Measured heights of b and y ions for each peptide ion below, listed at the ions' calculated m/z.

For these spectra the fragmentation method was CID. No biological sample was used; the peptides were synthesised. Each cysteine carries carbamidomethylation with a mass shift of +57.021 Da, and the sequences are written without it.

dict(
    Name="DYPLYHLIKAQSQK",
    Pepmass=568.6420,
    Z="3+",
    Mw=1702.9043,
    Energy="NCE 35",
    peak_mz=np.array([181.605,245.635,275.171,279.098,281.153,345.201,362.203,376.150,395.182,401.743,451.724,458.285,489.234,490.262,508.266,526.814,561.299,572.313,608.346,652.298,664.888,671.861,689.394,713.414,715.377,779.407,789.357,802.478,902.441,915.562,1015.525,1052.621,1143.620,1215.684]),
    i=np.array([1,1,1,5,1,1,1,1,1,1,1,1,1,1,1,2,1,1,6,1,3,1,1,100,1,1,1,1,1,1,1,1,1,1]),
    assignment=["y3^2","y4^2","y2","b2","y5^2","y6^2","y3","b3","b6^2","y7^2","b7^2","y8^2","b4","y4","b8^2","y9^2","y5","b9^2","y10^2","b5","y11^2","b11^2","y6","y12^2","b12^2","b13^2","b6","y7","b7","y8","b8","y9","b9","y10"]
)

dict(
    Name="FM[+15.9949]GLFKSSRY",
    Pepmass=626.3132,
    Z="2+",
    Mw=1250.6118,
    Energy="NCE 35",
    peak_mz=np.array([182.081,295.111,320.674,338.182,352.133,370.694,394.208,414.210,425.214,450.751,465.217,479.261,512.246,535.776,552.779,612.285,640.341,740.380,787.410,827.412,900.494,914.444,957.515,1070.545,1104.551]),
    i=np.array([1,19,1,6,26,1,6,1,21,2,17,57,100,45,38,13,56,4,96,3,9,1,74,2,1]),
    assignment=["y1","b2","y5^2","y2","b3","b6^2","y6^2","b7^2","y3","y7^2","b4","y8^2","y4","b9^2","y9^2","b5","y5","b6","y6","b7","y7","b8","y8","b9","y9"]
)

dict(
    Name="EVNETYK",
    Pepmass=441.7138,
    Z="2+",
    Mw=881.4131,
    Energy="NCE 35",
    peak_mz=np.array([147.113,229.118,310.176,327.658,343.161,411.224,472.204,540.266,573.251,654.309,736.315,753.378]),
    i=np.array([28,7,40,11,3,100,2,18,4,28,20,4]),
    assignment=["y1","b2","y2","y5^2","b3","y3","b4","y4","b5","y5","b6","y6"]
)

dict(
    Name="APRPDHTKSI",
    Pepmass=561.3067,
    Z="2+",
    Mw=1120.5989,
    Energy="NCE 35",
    peak_mz=np.array([219.134,269.143,325.198,337.672,347.229,388.196,399.211,422.251,448.277,452.243,477.262,495.759,525.788,537.278,585.336,674.337,775.385,797.415,903.480,953.516]),
    i=np.array([3,1,7,4,13,15,1,1,10,100,6,74,3,44,22,25,25,4,2,1]),
    assignment=["y2","b5^2","b3","b6^2","y3","b7^2","y7^2","b4","y4","b8^2","y8^2","b9^2","y9^2","b5","y5","b6","b7","y7","b8","y8"]
)

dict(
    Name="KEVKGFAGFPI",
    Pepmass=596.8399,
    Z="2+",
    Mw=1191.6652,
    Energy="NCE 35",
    peak_mz=np.array([229.155,258.145,345.203,357.213,376.223,409.232,433.245,468.271,482.766,485.308,504.282,531.293,542.330,651.350,689.398,708.372,760.435,817.457,836.466,935.535,964.525,1061.578,1064.578]),
    i=np.array([50,1,4,3,4,1,2,3,4,7,3,26,1,1,6,3,8,5,5,7,100,1,12]),
    assignment=["y2","b2","b6^2","b3","y3","b8^2","y4","y9^2","b9^2","b4","y5","b10^2","b5","y6","b6","y7","b7","b8","y8","y9","b9","b10","y10"]
)

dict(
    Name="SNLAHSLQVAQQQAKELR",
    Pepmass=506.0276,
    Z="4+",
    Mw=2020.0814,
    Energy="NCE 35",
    peak_mz=np.array([175.119,202.082,206.131,209.126,262.135,273.174,288.203,305.651,315.166,334.189,357.868,362.193,386.203,390.891,417.246,426.222,433.577,436.751,471.272,475.756,500.780,511.275,523.262,536.299,545.341,545.969,569.648,575.304,578.636,585.833,610.294,616.331,616.378,639.333,645.357,649.862,703.363,706.404,723.378,744.436,749.920,818.450,851.437,867.450,872.495,950.505,1071.591]),
    i=np.array([2,14,1,1,1,1,7,1,6,3,12,5,3,16,25,27,18,10,6,24,11,1,2,77,3,9,84,5,8,100,6,8,8,6,21,53,2,5,7,2,3,1,5,1,1,1,1]),
    assignment=["y1","b2","y5^3","y3^2","b5^2","y4^2","y2","b6^2","b3","y8^3","y9^3","b7^2","b4","y10^3","y3","b8^2","y11^3","y7^2","y12^3","b9^2","y8^2","b10^2","b5","y9^2","y4","y14^3","y15^3","b11^2","b16^3","y10^2","b6","b17^3","y5","b12^2","y17^3","y11^2","b13^2","y12^2","b7","y6","y13^2","y14^2","b8","b16^2","y7","b9","y9"]
)